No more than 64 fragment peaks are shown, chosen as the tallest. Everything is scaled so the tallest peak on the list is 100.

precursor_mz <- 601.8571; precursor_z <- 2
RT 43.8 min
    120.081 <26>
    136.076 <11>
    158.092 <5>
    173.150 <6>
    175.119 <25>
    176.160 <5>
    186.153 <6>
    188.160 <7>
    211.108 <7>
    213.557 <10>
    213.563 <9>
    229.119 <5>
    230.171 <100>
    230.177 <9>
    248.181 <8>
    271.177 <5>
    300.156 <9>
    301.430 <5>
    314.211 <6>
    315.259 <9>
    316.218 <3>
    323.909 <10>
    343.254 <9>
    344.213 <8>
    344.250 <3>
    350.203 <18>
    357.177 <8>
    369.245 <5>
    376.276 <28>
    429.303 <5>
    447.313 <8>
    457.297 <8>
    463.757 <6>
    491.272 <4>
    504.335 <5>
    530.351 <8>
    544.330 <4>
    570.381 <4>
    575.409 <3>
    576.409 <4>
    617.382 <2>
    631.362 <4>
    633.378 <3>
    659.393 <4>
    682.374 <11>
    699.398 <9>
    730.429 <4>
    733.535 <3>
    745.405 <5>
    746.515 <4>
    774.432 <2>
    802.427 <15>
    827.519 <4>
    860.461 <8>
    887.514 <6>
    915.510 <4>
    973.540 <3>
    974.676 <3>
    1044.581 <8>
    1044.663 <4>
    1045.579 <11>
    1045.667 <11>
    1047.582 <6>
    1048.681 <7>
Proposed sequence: [+229.1629]-LGSGSNGLLR [99%]
Modified residues: a TMT 6/10/11-plex tag on the N-terminus
Cleavages seen: 7 of 9
Protein: Sentrin-specific protease 2 (Senp2, Q91ZX6)
Taxon: Mus musculus
Order not shown by the fragments: G2-G4
What each peak is:
    120.081 <26> <n/a>
    136.076 <11> <n/a>
    158.092 <5> <y1-NH3>
    173.150 <6> <n/a>
    175.119 <25> <y1>
    176.160 <5> <n/a>
    186.153 <6> <n/a>
    188.160 <7> <n/a>
    211.108 <7> <n/a>
    213.557 <10> <n/a>
    213.563 <9> <n/a>
    229.119 <5> <n/a>
    230.171 <100> <whole tag>
    230.177 <9> <n/a>
    248.181 <8> <n/a>
    271.177 <5> <y2-NH3>
    300.156 <9> <n/a>
    301.430 <5> <n/a>
    314.211 <6> <n/a>
    315.259 <9> <a1>
    316.218 <3> <n/a>
    323.909 <10> <n/a>
    343.254 <9> <b1>
    344.213 <8> <n/a>
    344.250 <3> <n/a>
    350.203 <18> <n/a>
    357.177 <8> <n/a>
    369.245 <5> <n/a>
    376.276 <28> <n/a>
    429.303 <5> <n/a>
    447.313 <8> <n/a>
    457.297 <8> <n/a>
    463.757 <6> <n/a>
    491.272 <4> <n/a>
    504.335 <5> <n/a>
    530.351 <8> <n/a>
    544.330 <4> <b4>
    570.381 <4> <n/a>
    575.409 <3> <n/a>
    576.409 <4> <n/a>
    617.382 <2> <n/a>
    631.362 <4> <b5>
    633.378 <3> <n/a>
    659.393 <4> <n/a>
    682.374 <11> <n/a>
    699.398 <9> <n/a>
    730.429 <4> <n/a>
    733.535 <3> <n/a>
    745.405 <5> <b6>
    746.515 <4> <n/a>
    774.432 <2> <a7>
    802.427 <15> <b7>
    827.519 <4> <n/a>
    860.461 <8> <y9>
    887.514 <6> <a8>
    915.510 <4> <b8>
    973.540 <3> <n/a>
    974.676 <3> <n/a>
    1044.581 <8> <n/a>
    1044.663 <4> <n/a>
    1045.579 <11> <n/a>
    1045.667 <11> <n/a>
    1047.582 <6> <n/a>
    1048.681 <7> <n/a>

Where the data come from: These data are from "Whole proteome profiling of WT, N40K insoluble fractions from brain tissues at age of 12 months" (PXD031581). The sample under study is from Mus musculus. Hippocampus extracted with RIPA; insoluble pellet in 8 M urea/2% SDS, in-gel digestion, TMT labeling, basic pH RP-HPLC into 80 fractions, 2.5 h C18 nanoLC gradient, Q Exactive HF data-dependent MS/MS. Experimental condition: run type: fraction series; material: hippocampus; time: 12 months of age; extract: RIPA-insoluble fraction (8 M urea, 2% SDS); tmt mix: wild type and N40K transgenic; fraction: 15. The proteins were cleaved with trypsin. The fragmentation method was HCD, and the measurements were made on Q Exactive HF.